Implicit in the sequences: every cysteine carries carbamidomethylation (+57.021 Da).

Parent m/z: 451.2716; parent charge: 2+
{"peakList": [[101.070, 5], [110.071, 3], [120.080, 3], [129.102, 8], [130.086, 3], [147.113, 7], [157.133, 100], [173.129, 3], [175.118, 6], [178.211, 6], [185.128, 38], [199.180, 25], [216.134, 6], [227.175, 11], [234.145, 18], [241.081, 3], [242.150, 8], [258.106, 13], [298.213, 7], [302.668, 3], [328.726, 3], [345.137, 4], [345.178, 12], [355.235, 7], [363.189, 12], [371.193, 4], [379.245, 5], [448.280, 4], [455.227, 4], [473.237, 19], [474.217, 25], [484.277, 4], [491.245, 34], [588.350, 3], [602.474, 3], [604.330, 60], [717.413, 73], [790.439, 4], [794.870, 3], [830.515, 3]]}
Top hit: ALLIQESK, probability 0.99
Elemental formula: C40H72N10O13
Precursor mass error: +0.7 ppm
Matched intensity: 90%
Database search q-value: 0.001
Order not fixed by the main ion series: A1-L2
Ions assigned: 157.133 -> a2; 717.413 -> y6; 604.330 -> y5; 185.128 -> b2; 491.245 -> y4; 474.217 -> y4-NH3; 199.180 -> int(LL-CO); 473.237 -> y4-H2O; 234.145 -> y2; 258.106 -> int(QE); 345.178 -> y3-H2O; 363.189 -> y3; 227.175 -> int(LL); 129.102 -> y1-H2O; 242.150 -> int(IQ); 298.213 -> b3; 147.113 -> y1; 355.235 -> int(LIQ); 216.134 -> y2-H2O; 101.070 -> imm. Q; 345.137 -> int(QES); 484.277 -> int(LIQE); 371.193 -> int(IQE); 130.086 -> y1-NH3; 302.668 -> y5++

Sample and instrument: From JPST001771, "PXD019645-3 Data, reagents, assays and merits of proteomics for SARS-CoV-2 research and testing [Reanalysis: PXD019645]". Recorded for this sample: material: cells. Proteins were cut into peptides with trypsin. Run on Orbitrap Fusion Lumos.